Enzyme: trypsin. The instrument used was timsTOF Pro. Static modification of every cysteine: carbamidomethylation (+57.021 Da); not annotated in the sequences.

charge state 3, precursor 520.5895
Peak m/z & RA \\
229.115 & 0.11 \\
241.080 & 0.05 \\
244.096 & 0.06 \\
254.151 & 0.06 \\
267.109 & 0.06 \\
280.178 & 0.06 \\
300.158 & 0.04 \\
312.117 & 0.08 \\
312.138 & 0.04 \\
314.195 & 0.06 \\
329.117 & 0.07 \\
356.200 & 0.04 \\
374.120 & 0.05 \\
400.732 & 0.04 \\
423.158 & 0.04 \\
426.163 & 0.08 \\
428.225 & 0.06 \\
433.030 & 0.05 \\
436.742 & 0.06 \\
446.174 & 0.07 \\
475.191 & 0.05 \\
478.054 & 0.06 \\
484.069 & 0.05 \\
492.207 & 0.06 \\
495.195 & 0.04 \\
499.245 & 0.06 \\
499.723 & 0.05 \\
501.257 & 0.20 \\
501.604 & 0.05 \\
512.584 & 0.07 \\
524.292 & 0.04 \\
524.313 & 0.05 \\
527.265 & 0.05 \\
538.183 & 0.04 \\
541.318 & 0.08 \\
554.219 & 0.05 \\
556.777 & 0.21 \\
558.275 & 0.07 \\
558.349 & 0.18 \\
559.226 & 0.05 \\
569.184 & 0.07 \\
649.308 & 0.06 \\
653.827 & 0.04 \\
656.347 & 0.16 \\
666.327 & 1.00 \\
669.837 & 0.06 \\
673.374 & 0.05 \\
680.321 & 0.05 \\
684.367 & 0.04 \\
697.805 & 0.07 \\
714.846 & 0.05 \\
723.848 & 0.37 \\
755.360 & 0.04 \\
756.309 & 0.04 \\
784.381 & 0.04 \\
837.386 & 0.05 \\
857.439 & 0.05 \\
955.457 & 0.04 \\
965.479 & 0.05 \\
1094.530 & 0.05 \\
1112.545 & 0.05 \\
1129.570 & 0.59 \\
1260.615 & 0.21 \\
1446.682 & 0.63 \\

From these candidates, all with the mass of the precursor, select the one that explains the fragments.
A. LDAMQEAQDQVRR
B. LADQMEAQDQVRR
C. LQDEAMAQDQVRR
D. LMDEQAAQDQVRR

Which one? A, LDAMQEAQDQVRR.

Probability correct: 0.99
Peaks accounted for: 229.115 = b2, 300.158 = b3, 314.195 = y2-NH3, 428.225 = y7-NH3 2+, 436.742 = y7 2+, 446.174 = int DAMQ, 501.257 = y8 2+, 541.318 = y4-NH3, 556.777 = y9-NH3 2+, 558.349 = y4, 656.347 = y5-NH3, 666.327 = y11 2+, 673.374 = y5, 714.846 = y12-H2O 2+, 723.848 = y12 2+, 1112.545 = y9-NH3, 1129.570 = y9, 1260.615 = y10, 1446.682 = y12